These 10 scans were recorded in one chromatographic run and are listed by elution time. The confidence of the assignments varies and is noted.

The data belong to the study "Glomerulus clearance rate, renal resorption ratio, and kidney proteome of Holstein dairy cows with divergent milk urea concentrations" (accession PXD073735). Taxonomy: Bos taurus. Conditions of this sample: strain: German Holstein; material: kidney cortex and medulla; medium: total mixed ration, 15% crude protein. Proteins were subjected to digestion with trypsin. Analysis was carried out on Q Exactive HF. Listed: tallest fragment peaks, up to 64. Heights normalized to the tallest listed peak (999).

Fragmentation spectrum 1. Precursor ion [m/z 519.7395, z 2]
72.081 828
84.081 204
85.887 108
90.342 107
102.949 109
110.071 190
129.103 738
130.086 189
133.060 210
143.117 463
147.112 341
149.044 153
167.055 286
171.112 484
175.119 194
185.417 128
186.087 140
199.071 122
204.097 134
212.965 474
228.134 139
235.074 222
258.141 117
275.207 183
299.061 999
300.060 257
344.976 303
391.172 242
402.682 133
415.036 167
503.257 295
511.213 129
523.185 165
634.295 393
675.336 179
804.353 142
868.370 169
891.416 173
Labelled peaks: immonium V = 72.081 | immonium K-17 = 84.081 | y1-18 = 129.103 | y1-17 = 130.086 | a2 = 143.117 | y1 = 147.112 | b2 = 171.112 | b3 = 258.141 | y7^2 = 391.172 | y5 = 503.257 | y6 = 634.295 | y8 = 868.370
Proposed peptide: VASM[Oxidation]MANNGK (prob. 0.95)
Molecular formula: C40H71N13O15S2
Theoretical neutral mass: 1037.4634 Da
Order not fixed by the main ion series: V1-A2, A6-G9

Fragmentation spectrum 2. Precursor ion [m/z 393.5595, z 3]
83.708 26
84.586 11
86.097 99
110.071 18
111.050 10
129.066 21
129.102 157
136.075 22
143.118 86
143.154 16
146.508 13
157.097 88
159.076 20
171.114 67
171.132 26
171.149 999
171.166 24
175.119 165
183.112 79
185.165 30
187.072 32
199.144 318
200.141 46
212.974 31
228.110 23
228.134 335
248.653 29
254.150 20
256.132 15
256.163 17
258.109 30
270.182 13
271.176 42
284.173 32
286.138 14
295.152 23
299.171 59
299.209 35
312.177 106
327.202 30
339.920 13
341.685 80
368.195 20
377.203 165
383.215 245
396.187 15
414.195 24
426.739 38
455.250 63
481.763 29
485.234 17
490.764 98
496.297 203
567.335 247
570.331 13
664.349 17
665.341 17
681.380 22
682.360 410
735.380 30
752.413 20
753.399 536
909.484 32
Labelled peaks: immonium Y = 136.075 | a2 = 171.149 | y1 = 175.119 | b2 = 199.144 | b3 = 270.182 | y7^2 = 455.250 | y8-18^2 = 481.763 | y8^2 = 490.764 | y7 = 909.484
Proposed peptide: VVASRQYTVR (prob. 0.80) / something unlisted (prob. 0.20)
Likely co-fragmented peptide: VVAGVANALAHR, 3+, precursor 393.23. Ions: y2 = 312.177 | b4 = 327.202 | y3 = 383.215 | y4 = 496.297 | y5 = 567.335 | y6 = 681.380 | y7 = 752.413

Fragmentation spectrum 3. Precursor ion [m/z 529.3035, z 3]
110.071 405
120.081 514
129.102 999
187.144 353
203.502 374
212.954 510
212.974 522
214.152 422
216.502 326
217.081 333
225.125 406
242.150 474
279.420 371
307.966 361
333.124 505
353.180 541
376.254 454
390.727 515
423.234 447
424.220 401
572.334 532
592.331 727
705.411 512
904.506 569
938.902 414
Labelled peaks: y1-18 = 129.102 | a2 = 214.152 | int(TD) = 217.081 | b2-17 = 225.125 | b2 = 242.150 | b3-17 = 353.180 | y3 = 376.254 | b4-18 = 423.234 | b4-17 = 424.220 | y5 = 592.331 | y6 = 705.411 | y8 = 904.506
Proposed peptide: QLQALQAQLTDTKK (prob. 0.90)
Molecular formula: C68H120N20O23
Theoretical neutral mass: 1584.8835 Da
Order not fixed by the main ion series: Q1-L2, Q3-Q6, A7-Q8, T10-D11, T12-K14

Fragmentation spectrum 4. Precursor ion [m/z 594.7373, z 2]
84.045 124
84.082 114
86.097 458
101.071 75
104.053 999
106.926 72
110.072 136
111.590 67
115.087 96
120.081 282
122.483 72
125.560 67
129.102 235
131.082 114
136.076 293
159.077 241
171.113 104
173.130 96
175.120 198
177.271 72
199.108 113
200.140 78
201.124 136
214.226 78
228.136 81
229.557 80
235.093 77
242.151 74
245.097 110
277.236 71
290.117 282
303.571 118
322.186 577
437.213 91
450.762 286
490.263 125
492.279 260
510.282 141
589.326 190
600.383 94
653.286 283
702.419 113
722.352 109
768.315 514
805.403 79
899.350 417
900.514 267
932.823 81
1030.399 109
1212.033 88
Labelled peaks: immonium M = 104.053 | immonium F = 120.081 | a2 = 131.082 | b2 = 159.077 | y1 = 175.120 | b3 = 290.117 | y2 = 322.186 | y3 = 437.213 | y5 = 653.286 | y6 = 768.315 | y7 = 899.350 | y8 = 1030.399
Proposed peptide: TGMMDTDDFR (prob. 0.99)
Molecular formula: C47H73N13O19S2
Theoretical neutral mass: 1187.4587 Da
Order not fixed by the main ion series: T1-G2, T6-D7

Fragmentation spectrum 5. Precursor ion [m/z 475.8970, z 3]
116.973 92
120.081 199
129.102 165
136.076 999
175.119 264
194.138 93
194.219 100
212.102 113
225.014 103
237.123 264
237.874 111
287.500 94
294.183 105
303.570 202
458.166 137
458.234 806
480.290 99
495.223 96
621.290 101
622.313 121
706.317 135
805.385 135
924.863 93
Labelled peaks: immonium F = 120.081 | immonium Y = 136.076 | y1 = 175.119 | int(PN) = 212.102 | y4 = 458.234 | b4 = 495.223 | b6 = 706.317 | b7 = 805.385
Proposed peptide: SPFYPNVYPGER (prob. 0.90)
Molecular formula: C67H92N16O19
Theoretical neutral mass: 1424.6725 Da
Order not fixed by the main ion series: S1-Y4, P5-N6, P9-E11

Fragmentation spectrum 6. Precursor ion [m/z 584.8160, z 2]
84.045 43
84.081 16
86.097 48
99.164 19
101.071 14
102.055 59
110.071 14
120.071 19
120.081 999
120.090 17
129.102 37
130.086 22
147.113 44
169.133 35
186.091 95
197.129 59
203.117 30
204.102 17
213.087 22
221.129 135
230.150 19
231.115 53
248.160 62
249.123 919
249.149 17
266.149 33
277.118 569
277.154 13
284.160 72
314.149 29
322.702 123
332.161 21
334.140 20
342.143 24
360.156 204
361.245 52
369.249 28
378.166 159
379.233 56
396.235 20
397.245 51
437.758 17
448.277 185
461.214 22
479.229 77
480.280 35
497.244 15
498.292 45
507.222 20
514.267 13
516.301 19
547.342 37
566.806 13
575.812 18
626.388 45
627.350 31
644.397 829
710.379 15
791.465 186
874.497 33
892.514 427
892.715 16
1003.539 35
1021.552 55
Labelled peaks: immonium E-18 = 84.045 | immonium K-17 = 84.081 | immonium L/I = 86.097 | immonium E = 102.055 | immonium F = 120.081 | y1-18 = 129.102 | y1-17 = 130.086 | y1 = 147.113 | int(PV-28) = 169.133 | int(PV) = 197.129 | y2-18 = 230.150 | y2 = 248.160 | a2 = 249.123 | int(PVS-18) = 266.149 | b2 = 277.118 | int(PVS) = 284.160 | y6^2 = 322.702 | b3-18 = 360.156 | y3 = 361.245 | b3 = 378.166 | y7^2 = 396.235 | int(PVSL) = 397.245 | y8-18^2 = 437.758 | y4 = 448.277 | int(PVSLT) = 498.292 | b4-18 = 507.222 | y5 = 547.342 | precursor-18^2 = 575.812 | y6-18 = 626.388 | y6 = 644.397 | y7 = 791.465 | y8-18 = 874.497 | y8 = 892.514 | y9-18 = 1003.539 | y9 = 1021.552
Proposed peptide: FETFPVSLTK (prob. 0.99)
Molecular formula: C56H85N11O16
Theoretical neutral mass: 1167.6176 Da
Order not fixed by the main ion series: none

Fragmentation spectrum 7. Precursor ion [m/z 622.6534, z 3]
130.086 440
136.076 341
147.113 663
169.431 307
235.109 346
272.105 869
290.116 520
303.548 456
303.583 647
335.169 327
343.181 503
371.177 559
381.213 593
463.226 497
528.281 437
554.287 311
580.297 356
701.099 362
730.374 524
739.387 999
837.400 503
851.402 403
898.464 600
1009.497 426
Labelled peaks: y1-17 = 130.086 | immonium Y = 136.076 | y1 = 147.113 | int(YA) = 235.109 | b3-18 = 272.105 | b3 = 290.116 | b4-18 = 371.177 | y3 = 381.213 | y4 = 528.281 | y13-18^2 = 730.374 | y13^2 = 739.387 | b9-18 = 851.402 | y7 = 898.464
Proposed peptide: MGTVPPGTQVEQLFYAK (prob. 0.90)
Molecular formula: C85H132N20O25S
Theoretical neutral mass: 1864.9393 Da
Order not fixed by the main ion series: M1-T3, P5-V10, E11-L13, Y15-A16

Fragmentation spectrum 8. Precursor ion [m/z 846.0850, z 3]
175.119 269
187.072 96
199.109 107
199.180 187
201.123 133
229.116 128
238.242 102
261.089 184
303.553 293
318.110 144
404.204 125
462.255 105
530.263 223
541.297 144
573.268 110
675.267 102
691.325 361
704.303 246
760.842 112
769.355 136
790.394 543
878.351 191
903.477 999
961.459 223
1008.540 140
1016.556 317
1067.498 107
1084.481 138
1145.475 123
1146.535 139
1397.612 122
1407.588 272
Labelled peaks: b2 = 187.072 | int(SL) = 201.123 | int(DL) = 229.116 | int(ME) = 261.089 | b3 = 318.110 | y4 = 462.255 | int(PGLFD) = 530.263 | b11^2 = 573.268 | y6 = 691.325 | b13^2 = 704.303 | b14^2 = 760.842 | y7 = 790.394 | b8 = 878.351 | y8 = 903.477 | y9 = 1016.556 | b13 = 1407.588
Proposed peptide: ADMESSKEPGLFDLIIVNDSLDK (prob. 0.90)
Molecular formula: C110H178N26O40S
Theoretical neutral mass: 2535.2414 Da
Order not fixed by the main ion series: A1-D2, E4-E8, P9-L11, F12-D13, N18-D19, S20-K23

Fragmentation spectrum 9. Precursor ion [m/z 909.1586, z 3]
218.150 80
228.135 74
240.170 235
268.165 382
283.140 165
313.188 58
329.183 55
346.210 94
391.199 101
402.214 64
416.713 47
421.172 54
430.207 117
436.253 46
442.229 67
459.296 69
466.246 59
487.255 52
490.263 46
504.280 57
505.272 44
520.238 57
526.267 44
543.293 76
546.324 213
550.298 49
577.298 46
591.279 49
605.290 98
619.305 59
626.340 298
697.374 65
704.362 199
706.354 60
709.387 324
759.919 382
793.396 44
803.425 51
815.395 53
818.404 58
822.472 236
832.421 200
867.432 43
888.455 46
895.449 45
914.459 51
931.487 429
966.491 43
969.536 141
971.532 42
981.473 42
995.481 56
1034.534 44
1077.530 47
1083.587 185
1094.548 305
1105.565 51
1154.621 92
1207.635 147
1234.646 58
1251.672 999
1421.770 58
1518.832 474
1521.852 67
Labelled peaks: y2 = 218.150 | int(VQ) = 228.135 | int(IPG) = 268.165 | int(PAN) = 283.140 | b3 = 313.188 | y3-17 = 329.183 | y3 = 346.210 | int(YVQ) = 391.199 | int(QEY) = 421.172 | int(PANF) = 430.207 | int(PGLPA) = 436.253 | b4 = 442.229 | y4 = 459.296 | int(YVQV) = 490.263 | int(QVYI) = 504.280 | int(QEYV) = 520.238 | int(PANFL) = 543.293 | y5 = 546.324 | int(PGLPAN) = 550.298 | a5 = 577.298 | b5 = 605.290 | y11^2 = 626.340 | b6 = 704.362 | int(PANFLY) = 706.354 | y6 = 709.387 | y14^2 = 759.919 | b7-17 = 815.395 | y7 = 822.472 | b7 = 832.421 | b8-17 = 914.459 | b8 = 931.487 | y8 = 969.536 | b9-17 = 1077.530 | y9 = 1083.587 | b9 = 1094.548 | y10 = 1154.621 | b10 = 1207.635 | y11-17 = 1234.646 | y11 = 1251.672 | y13 = 1421.770 | y14 = 1518.832
Proposed peptide: LAQEYVQVYIPGLPANFLYSLQAK (prob. 0.99)
Molecular formula: C130H197N29O35
Theoretical neutral mass: 2724.4527 Da
Order not fixed by the main ion series: L1-Q3, G12-L13, A23-K24

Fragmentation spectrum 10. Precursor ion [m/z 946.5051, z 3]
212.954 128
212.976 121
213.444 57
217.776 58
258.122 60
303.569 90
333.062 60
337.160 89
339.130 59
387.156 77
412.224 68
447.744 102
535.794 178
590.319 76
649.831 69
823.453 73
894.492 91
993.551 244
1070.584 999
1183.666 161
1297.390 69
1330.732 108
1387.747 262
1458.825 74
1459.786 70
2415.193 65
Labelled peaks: int(WA) = 258.122 | b4 = 337.160 | b8^2 = 412.224 | b9^2 = 447.744 | y9^2 = 535.794 | b11^2 = 590.319 | b8 = 823.453 | b9 = 894.492 | b10 = 993.551 | y9 = 1070.584 | y10 = 1183.666 | y11 = 1330.732 | y12 = 1387.747
Proposed peptide: GHAAPILYAVWAEAGFLPESELLNLR (prob. 0.90)
Molecular formula: C133H201N33O36
Theoretical neutral mass: 2836.4912 Da
Order not fixed by the main ion series: G1-A4, P5-Y8, A12-A14, P18-R26